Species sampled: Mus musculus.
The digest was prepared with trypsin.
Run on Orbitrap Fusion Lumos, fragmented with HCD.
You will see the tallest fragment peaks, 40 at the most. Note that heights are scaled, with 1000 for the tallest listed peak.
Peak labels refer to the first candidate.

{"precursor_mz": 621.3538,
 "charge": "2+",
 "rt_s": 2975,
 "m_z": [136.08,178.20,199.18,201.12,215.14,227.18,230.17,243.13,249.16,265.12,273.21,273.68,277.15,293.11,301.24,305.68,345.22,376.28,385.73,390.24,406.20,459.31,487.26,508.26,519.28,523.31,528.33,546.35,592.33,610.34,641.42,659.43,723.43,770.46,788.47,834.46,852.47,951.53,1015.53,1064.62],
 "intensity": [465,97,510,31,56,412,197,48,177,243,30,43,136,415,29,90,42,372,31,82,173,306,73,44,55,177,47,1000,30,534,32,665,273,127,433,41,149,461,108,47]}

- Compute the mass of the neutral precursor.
  The calculation (m/z − 1.00728) × 2 returns 1240.693 Da.

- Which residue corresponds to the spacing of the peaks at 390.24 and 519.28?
  A residue mass of 129.04, that of glutamate (E), matches the observed gap of 129.04.

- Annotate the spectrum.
  - y1+ +K[TMT6plex], 376.28
- y2+ +M[Oxidation], 523.31
- y3+ +S, 610.34
- y4+ +L, 723.43
- y5+ +E, 852.47
- y6+ +Y, 1015.53
- b2+ +IL, 227.18
- b3+ +Y, 390.24
- b4+ +E, 519.28
- y2-CH4SO+, 459.31
- y3-CH4SO+, 546.35
- y3-H2O+, 592.33
- y4-CH4SO+, 659.43
- y5-CH4SO+, 788.47
- y5-H2O+, 834.46
- y6-CH4SO+, 951.53
- y7-CH4SO+, 1064.62
- a2+, 199.18
- int(LYE), 406.20
- Imm-Y, 136.08
- cleaved tag, 230.17

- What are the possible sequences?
  ILYELSM[Oxidation]K[TMT6plex] [secure]

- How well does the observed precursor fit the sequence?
  Calculated m/z: 621.3543; error: -0.8 ppm.

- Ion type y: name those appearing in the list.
  y1, y2, y3, y4, y5 and y6.

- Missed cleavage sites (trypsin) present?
  Missed cleavages: none.

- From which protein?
  Peroxisomal sarcosine oxidase (Pipox, Q9D826), residues 360 to 367.